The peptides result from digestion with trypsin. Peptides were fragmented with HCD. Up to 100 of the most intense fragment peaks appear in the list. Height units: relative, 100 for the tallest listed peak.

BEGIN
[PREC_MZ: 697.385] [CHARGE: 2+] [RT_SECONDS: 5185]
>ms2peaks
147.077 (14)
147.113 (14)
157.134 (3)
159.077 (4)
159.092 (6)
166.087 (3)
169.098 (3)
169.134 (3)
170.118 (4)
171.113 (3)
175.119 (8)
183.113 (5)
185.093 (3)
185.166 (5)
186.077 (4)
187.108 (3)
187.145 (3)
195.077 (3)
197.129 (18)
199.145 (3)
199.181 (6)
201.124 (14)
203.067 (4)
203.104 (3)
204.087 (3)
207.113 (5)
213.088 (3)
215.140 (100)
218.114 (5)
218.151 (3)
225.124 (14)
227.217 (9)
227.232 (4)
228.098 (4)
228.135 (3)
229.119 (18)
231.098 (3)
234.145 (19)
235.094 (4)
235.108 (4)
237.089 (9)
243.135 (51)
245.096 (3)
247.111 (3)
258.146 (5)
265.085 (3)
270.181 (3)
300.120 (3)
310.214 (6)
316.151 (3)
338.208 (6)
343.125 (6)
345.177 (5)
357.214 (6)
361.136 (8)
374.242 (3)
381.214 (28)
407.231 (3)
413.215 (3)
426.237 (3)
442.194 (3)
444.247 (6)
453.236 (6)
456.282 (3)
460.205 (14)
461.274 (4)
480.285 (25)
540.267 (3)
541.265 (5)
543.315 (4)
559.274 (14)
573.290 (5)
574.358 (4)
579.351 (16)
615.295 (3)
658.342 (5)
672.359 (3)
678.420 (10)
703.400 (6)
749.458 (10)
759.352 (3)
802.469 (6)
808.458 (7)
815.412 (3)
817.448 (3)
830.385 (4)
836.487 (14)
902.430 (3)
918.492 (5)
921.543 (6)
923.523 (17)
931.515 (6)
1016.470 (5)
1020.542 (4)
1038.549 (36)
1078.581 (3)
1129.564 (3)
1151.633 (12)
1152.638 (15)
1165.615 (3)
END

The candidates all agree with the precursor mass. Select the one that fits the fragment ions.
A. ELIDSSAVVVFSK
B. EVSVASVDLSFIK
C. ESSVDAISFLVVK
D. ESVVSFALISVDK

The peptide is ELIDSSAVVVFSK (A).

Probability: 99%
Peak assignments:
ion	m/z
y1	147.113
y2	234.145
y3	381.214
y4	480.285
y5	579.351
y6	678.420
y7	749.458
y8	836.487
y9	923.523
y10	1038.549
y11	1151.633
b2	243.135
b8	815.412
y10-H2O	1020.542
b2-H2O	225.124
b3-H2O	338.208
b4-H2O	453.236
b5-H2O	540.267
a2	215.140
int(SA)	159.077
int(AV)	171.113
int(VV)	199.145
int(ID-CO)	201.124
int(DS)	203.067
int(FS-CO)	207.113
int(ID)	229.119
int(FS)	235.108
int(SAV)	258.146
int(AVV)	270.181
int(IDS)	316.151
int(SSAV)	345.177
int(SAVV)	357.214
int(DSSA)	361.136
y11 isotope	1152.638